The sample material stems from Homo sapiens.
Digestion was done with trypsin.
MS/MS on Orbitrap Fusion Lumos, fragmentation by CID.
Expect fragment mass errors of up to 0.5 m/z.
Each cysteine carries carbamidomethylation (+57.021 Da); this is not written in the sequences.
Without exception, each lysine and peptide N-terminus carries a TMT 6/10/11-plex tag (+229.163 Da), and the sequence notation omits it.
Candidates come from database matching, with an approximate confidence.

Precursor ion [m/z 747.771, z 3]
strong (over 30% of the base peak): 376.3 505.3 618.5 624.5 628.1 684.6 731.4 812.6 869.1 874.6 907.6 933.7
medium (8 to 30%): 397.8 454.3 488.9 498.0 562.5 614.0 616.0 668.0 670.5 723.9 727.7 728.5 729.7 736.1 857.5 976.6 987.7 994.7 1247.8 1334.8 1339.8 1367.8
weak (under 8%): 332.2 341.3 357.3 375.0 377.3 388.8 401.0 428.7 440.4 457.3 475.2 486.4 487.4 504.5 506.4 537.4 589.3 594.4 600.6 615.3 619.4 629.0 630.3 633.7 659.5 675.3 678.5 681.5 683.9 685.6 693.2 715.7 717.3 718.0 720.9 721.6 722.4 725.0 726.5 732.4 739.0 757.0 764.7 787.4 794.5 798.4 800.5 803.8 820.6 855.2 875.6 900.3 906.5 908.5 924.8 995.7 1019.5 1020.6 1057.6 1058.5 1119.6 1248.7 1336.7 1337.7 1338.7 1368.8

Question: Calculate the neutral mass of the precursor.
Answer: M = (m/z − 1.00728) × 3 = 2240.291 Da.

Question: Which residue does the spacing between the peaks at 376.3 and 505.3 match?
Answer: Peak-to-peak difference 129.0; matches glutamate (E), residue mass 129.0.

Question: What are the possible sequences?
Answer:
1. NLHSLISPYIQQLEK, probability 99%

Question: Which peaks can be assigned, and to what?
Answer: 869.1 -> b13++, 812.6 -> b12++, 684.6 -> b10++, 505.3 -> y2+, 628.1 -> b9++, 618.5 -> y3+, 933.7 -> b14++, 624.5 -> y8++, 874.6 -> y5+, 907.6 -> b6+, 376.3 -> y1+, 668.0 -> y9++, 994.7 -> b7+, 488.9 -> b7-H2O++, 498.0 -> b7++, 1247.8 -> y8+, 976.6 -> b7-H2O+, 1334.8 -> y9+, 454.3 -> b6++, 987.7 -> y6+, 397.8 -> b5++, 857.5 -> y5-NH3+, 1367.8 -> b10+, 794.5 -> b5+, 487.4 -> y2-H2O+, 594.4 -> b3+, 377.3 -> y1+ isotope, 995.7 -> b7+ isotope, 457.3 -> b2+, 875.6 -> y5+ isotope, 440.4 -> b2-NH3+, 1368.8 -> b10+ isotope, 681.5 -> b4+, 506.4 -> y2+ isotope, 1248.7 -> y8+ isotope, 908.5 -> b6+ isotope, 619.4 -> y3+ isotope

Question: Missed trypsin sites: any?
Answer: No missed sites.